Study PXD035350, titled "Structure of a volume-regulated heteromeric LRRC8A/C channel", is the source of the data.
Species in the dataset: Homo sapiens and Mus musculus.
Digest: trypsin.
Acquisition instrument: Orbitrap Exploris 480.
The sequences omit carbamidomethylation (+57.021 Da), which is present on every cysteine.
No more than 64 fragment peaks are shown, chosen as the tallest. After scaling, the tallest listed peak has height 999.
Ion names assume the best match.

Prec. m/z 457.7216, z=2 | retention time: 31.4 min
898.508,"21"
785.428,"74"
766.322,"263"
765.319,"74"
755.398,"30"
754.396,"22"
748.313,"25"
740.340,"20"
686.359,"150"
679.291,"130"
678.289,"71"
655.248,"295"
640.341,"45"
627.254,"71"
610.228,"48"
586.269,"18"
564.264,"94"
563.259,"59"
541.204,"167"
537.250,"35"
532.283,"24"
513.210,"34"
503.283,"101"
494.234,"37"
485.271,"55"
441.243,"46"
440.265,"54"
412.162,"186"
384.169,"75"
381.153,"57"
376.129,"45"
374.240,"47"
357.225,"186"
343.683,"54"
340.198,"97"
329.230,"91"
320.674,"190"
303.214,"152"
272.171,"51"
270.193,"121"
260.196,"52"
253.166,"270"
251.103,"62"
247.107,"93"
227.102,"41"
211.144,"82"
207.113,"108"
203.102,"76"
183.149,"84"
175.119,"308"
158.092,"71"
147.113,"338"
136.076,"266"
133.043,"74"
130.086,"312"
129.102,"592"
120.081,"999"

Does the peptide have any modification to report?
Yes, the peptide carries cyclisation to pyroglutamate on the N-terminus.

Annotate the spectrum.
* 147.11 = y1 +K
* 260.20 = y2 +I
* 374.24 = y3 +N
* 503.28 = y4 +E
* 640.34 = y5 +H
* 320.67 = y5++
* 412.16 = b3 +(pyro)-QYH
* 541.20 = b4 +E
* 655.25 = b5 +N
* 129.10 = y1-H2O
* 130.09 = y1-NH3
* 485.27 = y4-H2O
* 247.11 = a2
* 384.17 = a3
* 513.21 = a4
* 627.25 = a5
* 381.15 = internal HEN
* 494.23 = internal HENI
* 136.08 = immonium Y

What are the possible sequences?
(pyro)-QYHENIK (confidence 99%)

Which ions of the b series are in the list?
b3, b4 and b5.

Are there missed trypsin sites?
Zero.

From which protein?
Nuclear receptor corepressor 2 (NCOR2, Q9Y618, Homo sapiens), residues 265 to 271; the same sequence is also encoded elsewhere (other genes: 1).

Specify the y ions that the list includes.
y1, y2, y3, y4 and y5.